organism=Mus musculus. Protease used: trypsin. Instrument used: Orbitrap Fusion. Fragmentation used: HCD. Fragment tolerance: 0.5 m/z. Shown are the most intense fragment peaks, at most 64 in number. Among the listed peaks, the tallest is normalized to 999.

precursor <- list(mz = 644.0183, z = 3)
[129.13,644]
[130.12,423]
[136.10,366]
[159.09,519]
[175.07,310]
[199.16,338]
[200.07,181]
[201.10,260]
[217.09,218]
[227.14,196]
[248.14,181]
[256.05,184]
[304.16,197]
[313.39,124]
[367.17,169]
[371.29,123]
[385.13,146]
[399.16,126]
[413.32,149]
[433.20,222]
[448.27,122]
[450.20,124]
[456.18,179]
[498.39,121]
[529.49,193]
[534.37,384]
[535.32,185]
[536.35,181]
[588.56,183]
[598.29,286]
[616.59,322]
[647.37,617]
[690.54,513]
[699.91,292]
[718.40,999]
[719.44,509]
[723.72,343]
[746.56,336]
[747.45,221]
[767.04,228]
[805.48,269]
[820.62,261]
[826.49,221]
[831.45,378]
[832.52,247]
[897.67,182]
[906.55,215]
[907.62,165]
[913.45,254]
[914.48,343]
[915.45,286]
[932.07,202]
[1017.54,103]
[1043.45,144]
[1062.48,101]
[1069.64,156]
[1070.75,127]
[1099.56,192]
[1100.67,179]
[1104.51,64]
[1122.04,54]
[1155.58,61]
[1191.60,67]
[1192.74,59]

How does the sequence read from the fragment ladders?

The precursor has m/z 644.0183 and charge 3+, which gives a neutral mass of 1929.033 Da.

y series, C-terminal residue first, counted from water plus a proton (19.018):
y1 175.07: +156.05 = R
y2 304.16: +129.09 = E
y3 433.20: +129.04 = E
y4 534.37: +101.17 = T
y5 647.37: +113.00 = L/I
y6 718.40: +71.03 = A
y7 831.45: +113.05 = L/I
y8 1017.54: +186.09 = W
y9 1104.51: +86.97 = S
y10 1191.60: +87.09 = S
Remainder from the last y ion to MH+: 738.44 = an unassigned stretch

The b ladder begins at 1.007 (a proton) and is read from the N-terminus:
b 498.39: +497.38 = an unassigned stretch
b 826.49: +328.10 = an unassigned stretch
b 913.45: +86.96 = S
b 1099.56: +186.11 = W

Given the precursor mass, the b ion at 498.39 and the y ion at 1191.60 break bonds that are 241.06 apart: possibly K/Q + L/I (order not shown)

That gives <gap 497.38><gap 241.06>SSWLALTEER; these steps do not settle the rest. L is written for L/I.

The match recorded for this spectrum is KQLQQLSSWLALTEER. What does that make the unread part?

497.38 Da is KQLQ, whose residues add up to 497.296.
241.06 Da is QL, whose residues add up to 241.143.
Peptide mass: 1929.032 Da (calculated).

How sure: firm
Peak annotations: b2^2+ at 129.13; W immonium at 159.09; y1 at 175.07; y3^2+ at 217.09; y2 at 304.16; y3 at 433.20; b8-18^2+ at 448.27; b4 at 498.39; y4 at 534.37; y4 iso1 at 535.32; y5 at 647.37; y6 at 718.40; y6 iso1 at 719.44; b7 at 826.49; y7 at 831.45; y7 iso1 at 832.52; b8 at 913.45; y8 at 1017.54; b9 at 1099.56; y9 at 1104.51; y10 at 1191.60; y10 iso1 at 1192.74